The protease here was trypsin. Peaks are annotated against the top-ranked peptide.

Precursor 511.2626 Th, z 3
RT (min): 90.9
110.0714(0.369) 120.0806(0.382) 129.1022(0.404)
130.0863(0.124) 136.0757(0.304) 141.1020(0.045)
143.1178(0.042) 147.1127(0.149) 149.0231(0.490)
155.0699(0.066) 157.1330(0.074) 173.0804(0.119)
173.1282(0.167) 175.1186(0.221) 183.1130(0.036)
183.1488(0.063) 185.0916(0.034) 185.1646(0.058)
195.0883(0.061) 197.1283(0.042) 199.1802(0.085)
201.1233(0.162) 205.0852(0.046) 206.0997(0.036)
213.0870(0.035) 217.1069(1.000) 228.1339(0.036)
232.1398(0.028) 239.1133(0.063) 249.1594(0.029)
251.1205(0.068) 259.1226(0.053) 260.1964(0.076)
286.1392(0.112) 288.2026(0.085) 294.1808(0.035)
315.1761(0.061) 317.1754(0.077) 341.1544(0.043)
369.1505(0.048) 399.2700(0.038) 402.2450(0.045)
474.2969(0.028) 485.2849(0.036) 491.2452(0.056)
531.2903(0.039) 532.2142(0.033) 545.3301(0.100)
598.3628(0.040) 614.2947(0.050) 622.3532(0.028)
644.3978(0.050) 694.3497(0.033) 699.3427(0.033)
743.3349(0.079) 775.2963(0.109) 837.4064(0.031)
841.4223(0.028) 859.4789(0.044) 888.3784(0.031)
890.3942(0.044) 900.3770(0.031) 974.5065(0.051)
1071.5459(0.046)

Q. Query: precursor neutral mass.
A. 1530.766 Da [(m/z − 1.00728) × 3].

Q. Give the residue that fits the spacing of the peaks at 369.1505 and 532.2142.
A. The match is tyrosine (Y): gap 163.0637, residue mass 163.0633.

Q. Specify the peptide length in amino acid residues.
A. Its length is 15 residues.

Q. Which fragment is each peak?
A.
* 147.1127 = y1
* 260.1964 = y2
* 474.2969 = y4
* 545.3301 = y5
* 644.3978 = y6
* 369.1505 = b4
* 532.2142 = b5
* 775.2963 = b8
* 888.3784 = b9
* 129.1022 = y1-H2O
* 130.0863 = y1-NH3
* 341.1544 = a4
* 286.1392 = int VAD
* 110.0714 = imm H
* 136.0757 = imm Y

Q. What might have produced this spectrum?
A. SSGHYGGELVADVLK
Certainty: confident, 99%